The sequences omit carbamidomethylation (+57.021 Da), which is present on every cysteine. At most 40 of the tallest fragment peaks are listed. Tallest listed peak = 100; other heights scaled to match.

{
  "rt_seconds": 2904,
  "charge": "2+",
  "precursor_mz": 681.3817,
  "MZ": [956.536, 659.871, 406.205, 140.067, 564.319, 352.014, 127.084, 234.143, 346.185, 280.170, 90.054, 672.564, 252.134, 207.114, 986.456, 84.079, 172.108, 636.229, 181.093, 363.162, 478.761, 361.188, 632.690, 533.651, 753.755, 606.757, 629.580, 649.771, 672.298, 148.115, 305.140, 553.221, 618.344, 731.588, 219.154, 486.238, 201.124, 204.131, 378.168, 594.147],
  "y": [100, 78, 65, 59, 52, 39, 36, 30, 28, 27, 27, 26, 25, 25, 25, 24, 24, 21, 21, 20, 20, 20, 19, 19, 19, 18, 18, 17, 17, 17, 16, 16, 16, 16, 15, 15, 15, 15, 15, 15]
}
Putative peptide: AYK[+43.0058]PIQAEALSK [0.40]
Observed mass: 1360.749 Da
Peak assignments:
mz,ion
207.114,a(2)
234.143,y(2)
406.205,b(3)
486.238,b(4)-NH3
564.319,y(10)++
618.344,y(6)
956.536,y(9)

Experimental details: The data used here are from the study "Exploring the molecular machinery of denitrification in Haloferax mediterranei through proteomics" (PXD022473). The sample derives from Haloferax mediterranei ATCC 33500. Experimental condition: strain: R-4 (ATCC 33500); material: membrane fraction (detergent micelles); genotype: wild type; treatment: anaerobic with 50 mM nitrate (denitrifying); time: 6 days anaerobic incubation; medium: 20% salt water with 0.5% yeast extract; extract: Triton X-100 solubilised membrane proteins; method: reversed-phase peptide LC, positive ESI QTOF, Auto MS/MS. Proteins were proteolysed with trypsin. Fragmentation type: CID.